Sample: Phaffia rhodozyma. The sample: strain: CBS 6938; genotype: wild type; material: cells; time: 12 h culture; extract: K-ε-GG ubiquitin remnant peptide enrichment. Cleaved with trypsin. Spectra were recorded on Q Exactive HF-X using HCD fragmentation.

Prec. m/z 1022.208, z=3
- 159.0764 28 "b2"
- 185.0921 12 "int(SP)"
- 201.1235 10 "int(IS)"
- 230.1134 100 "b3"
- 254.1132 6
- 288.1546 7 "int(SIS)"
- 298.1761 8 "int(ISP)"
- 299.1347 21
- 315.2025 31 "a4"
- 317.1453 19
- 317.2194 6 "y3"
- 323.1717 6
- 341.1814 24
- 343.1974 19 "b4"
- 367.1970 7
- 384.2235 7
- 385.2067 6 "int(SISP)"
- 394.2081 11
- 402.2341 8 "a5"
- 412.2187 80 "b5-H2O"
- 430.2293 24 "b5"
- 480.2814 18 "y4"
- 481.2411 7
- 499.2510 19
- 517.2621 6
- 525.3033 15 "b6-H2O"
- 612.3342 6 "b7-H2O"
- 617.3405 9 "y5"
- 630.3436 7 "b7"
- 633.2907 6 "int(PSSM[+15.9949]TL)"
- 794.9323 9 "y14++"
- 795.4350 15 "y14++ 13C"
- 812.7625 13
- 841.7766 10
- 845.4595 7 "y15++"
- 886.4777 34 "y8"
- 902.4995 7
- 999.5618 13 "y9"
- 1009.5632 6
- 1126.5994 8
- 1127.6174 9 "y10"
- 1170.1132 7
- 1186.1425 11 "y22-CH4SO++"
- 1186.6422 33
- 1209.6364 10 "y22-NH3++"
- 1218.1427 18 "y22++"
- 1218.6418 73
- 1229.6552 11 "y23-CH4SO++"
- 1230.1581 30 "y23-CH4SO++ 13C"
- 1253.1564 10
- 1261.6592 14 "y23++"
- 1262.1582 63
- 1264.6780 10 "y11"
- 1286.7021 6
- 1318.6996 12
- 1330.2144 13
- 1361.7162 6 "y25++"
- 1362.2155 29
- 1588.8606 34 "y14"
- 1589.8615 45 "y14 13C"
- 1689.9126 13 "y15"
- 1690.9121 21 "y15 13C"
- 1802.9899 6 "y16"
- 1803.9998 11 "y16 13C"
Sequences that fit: {"TGAISISPSSM[+15.9949]TLLTPNLHQLPTAHYGLK": "confident"}
Chemical formula: C136H222N36O42S
Calculated mass: 3063.6063 Da
Explained intensity: 63%
Bonds covered: 16 of 28
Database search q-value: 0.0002
Source protein: Lysine--tRNA ligase (A0A0F7SKV8)
Measured neutral mass: 3063.602 Da
Order not fixed by the main ion series: T1-G2, P8-L13, P16-L18, P22-A24, G27-K29